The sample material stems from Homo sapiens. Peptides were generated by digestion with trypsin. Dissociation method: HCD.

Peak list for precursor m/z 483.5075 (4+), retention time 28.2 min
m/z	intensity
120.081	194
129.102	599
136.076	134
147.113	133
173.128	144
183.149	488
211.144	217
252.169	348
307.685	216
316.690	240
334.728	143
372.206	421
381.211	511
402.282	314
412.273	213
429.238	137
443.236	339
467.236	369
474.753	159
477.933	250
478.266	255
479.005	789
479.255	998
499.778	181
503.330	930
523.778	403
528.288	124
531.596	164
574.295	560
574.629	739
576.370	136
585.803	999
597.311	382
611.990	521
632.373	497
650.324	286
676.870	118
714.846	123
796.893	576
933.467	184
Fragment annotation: 147.113 is y1; 402.282 is y3; 503.330 is y4; 252.169 is y4++; 632.373 is y5; 316.690 is y5++; 381.211 is y6++; 933.467 is y8; 467.236 is y8++; 523.778 is y9++; 597.311 is y10++; 443.236 is b7++; 499.778 is b8++; 528.288 is b9++; 585.803 is b10++; 650.324 is b11++; 714.846 is b12++; 129.102 is y1-H2O; 307.685 is y5-H2O++; 372.206 is y6-H2O++; 479.005 is p-H2O++++; 479.255 is p-NH3++++; 120.081 is F immonium
Potential peptides:
1) (+43.01)-PIKPMQFLGDEETVRK 0.99
Modified residues: carbamylation on the N-terminus | Theoretical neutral mass: 1929.9982 Da | Error: +1.4 ppm | Backbone bonds with an ion: 9 of 15 | Source protein: Phosphoglycerate mutase 1 (PGAM1, P18669) | Protein positions: 226-241 | Species: Homo sapiens | Order not fixed by the main ion series: P1-Q6, V14-R15